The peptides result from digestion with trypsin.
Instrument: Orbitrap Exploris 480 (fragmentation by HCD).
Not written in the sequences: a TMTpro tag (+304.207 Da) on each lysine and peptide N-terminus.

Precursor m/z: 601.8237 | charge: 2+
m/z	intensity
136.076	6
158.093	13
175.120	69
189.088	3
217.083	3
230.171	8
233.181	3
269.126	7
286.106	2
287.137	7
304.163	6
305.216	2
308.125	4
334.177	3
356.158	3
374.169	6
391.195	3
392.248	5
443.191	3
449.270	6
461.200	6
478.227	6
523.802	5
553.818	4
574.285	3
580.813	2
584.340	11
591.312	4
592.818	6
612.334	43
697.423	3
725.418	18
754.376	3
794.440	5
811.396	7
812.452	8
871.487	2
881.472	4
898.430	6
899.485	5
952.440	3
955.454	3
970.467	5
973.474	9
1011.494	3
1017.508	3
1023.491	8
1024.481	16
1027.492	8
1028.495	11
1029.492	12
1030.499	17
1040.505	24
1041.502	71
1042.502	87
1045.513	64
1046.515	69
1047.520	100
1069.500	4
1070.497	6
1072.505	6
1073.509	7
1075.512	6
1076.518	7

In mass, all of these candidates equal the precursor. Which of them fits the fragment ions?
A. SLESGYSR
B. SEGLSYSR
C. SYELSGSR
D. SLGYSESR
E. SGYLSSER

Answer: E

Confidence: 99%
Peak labels: y_1 (175.120); y_2 (304.163); y_3 (391.195); y_4 (478.227); y_5 (591.312); y_6 (754.376); y_7 (811.396); b_1 (392.248); b_2 (449.270); b_3 (612.334); b_4 (725.418); b_5 (812.452); b_6 (899.485); y_1-NH3 (158.093); y_2-NH3 (287.137); y_3-NH3 (374.169); y_4-NH3 (461.200); y_5-NH3 (574.285); b_5-H2O (794.440); b_6-H2O (881.472); a_3 (584.340); a_4 (697.423); a_6 (871.487); precursor-H2O^2 (592.818); internal-GYL (334.177); imm(Y) (136.076); whole tag (305.216)